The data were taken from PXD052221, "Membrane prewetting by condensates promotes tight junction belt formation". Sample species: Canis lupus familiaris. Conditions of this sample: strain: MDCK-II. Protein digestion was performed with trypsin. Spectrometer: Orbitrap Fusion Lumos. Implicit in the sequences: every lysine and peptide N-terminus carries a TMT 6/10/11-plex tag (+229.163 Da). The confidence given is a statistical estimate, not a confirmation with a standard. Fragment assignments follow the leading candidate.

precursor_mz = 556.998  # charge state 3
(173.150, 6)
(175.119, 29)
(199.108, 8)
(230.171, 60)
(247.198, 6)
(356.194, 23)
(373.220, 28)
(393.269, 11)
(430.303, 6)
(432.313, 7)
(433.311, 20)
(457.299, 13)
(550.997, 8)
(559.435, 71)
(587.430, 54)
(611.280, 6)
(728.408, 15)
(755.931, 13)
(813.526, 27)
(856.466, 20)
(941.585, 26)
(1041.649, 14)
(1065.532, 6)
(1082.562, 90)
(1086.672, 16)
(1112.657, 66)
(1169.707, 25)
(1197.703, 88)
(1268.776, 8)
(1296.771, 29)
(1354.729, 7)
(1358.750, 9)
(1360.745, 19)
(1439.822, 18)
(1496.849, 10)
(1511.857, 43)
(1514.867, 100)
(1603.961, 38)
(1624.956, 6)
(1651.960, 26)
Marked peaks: y1 = 175.119, y3 = 373.220, y6 = 728.408, y7 = 856.466, y9 = 1082.562, b1 = 587.430, b3 = 813.526, b4 = 941.585, b6 = 1197.703, b7 = 1296.771, y3-NH3 = 356.194, y9-NH3 = 1065.532, a1 = 559.435, a6 = 1169.707, a7 = 1268.776, prec-H2O^3 = 550.997, internal PT = 199.108, internal PEQQQ = 611.280, intact tag = 230.171
ID: KPEQQQVPTR
Est. probability: 0.99
Elemental formula: C67[13C]8H127N19[15N]2O21 | Calculated mass: 1667.9724 Da | Cleavages seen: 6 of 9 | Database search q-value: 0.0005 | Protein match: Translation initiation factor eIF2B subunit delta (EIF2B4, A0A8C0S5B2) | Residues: 184-193 | Organism: Canis lupus | Neutral mass: 1667.972 Da | Order not fixed by the main ion series: P2-E3, P8-T9